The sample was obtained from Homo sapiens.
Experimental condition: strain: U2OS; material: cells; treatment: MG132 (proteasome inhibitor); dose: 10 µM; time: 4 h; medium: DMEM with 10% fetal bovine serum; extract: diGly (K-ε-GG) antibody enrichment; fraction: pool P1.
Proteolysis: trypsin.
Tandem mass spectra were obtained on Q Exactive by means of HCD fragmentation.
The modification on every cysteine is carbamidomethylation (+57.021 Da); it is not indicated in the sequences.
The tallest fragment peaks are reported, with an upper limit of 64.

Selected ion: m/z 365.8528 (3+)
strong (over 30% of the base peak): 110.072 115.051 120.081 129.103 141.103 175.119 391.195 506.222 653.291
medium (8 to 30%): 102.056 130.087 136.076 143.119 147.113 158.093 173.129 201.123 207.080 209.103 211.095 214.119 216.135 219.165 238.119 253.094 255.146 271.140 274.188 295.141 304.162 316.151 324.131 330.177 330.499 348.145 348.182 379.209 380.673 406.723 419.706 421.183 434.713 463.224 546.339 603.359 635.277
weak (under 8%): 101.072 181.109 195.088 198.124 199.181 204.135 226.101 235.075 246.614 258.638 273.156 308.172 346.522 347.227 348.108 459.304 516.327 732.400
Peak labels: y1 +R = 175.119, y2 +E = 304.162, y3 +S = 391.195, y4 +D = 506.222, y5 +F = 653.291, b2 +LS = 201.123, y1-NH3 = 158.093, y5-H2O = 635.277, a2 = 173.129, immonium E = 102.056, immonium F = 120.081
Top candidate: LSK[+114.0429]FDSER (99%)
Mods: a diglycine remnant of ubiquitin on K3; Elemental formula: C46H74N14O17; Calculated monoisotopic mass: 1094.5356 Da; Precursor error: +0.9 ppm; Intensity explained: 36%; Bonds covered: 6 of 7; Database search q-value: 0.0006; Organism: Homo sapiens